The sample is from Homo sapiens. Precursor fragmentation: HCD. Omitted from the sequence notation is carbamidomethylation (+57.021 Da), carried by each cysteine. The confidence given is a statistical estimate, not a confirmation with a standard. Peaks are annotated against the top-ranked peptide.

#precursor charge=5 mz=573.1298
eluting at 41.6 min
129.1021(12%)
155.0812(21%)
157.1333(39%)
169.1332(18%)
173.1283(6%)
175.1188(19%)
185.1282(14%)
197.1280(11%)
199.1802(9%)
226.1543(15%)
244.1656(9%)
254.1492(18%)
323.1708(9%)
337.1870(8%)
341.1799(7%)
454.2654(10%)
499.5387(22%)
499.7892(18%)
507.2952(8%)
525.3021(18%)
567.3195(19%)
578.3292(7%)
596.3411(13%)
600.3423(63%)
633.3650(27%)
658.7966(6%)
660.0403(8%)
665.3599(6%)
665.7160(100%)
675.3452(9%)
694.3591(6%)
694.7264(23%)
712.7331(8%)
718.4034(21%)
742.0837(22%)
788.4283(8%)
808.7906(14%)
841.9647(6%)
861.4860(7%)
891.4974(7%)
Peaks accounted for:
665.7160  y_17(3+)
600.3423  y_15(3+)
157.1333  a_2
633.3650  y_16(3+)
694.7264  y_18(3+)
742.0837  y_20(3+)
718.4034  y_19(3+)
155.0812  PG internal
175.1188  y_1
567.3195  y_14(3+)
254.1492  PGV internal
525.3021  b_6
169.1332  PV-CO internal
185.1282  b_2
808.7906  y_22(3+)
197.1280  PV internal
454.2654  PGVSL internal
507.2952  b_6-H2O
891.4974  y_15-NH3(2+)
341.1799  PGVS internal
841.9647  y_14-NH3(2+)
Match: ALPGVSLAASPVVAEYARVQKRKGTHR 90%
PTMs: none
Chemical formula: C126H213N41O35
Calculated mass: 2860.6148 Da
Mass error: -0.8 ppm
Bond coverage: 11 of 26
Protein match: Lck-interacting transmembrane adapter 1 (LIME1, Q9H400)
Protein positions: 152-178
Measured neutral mass: 2860.613 Da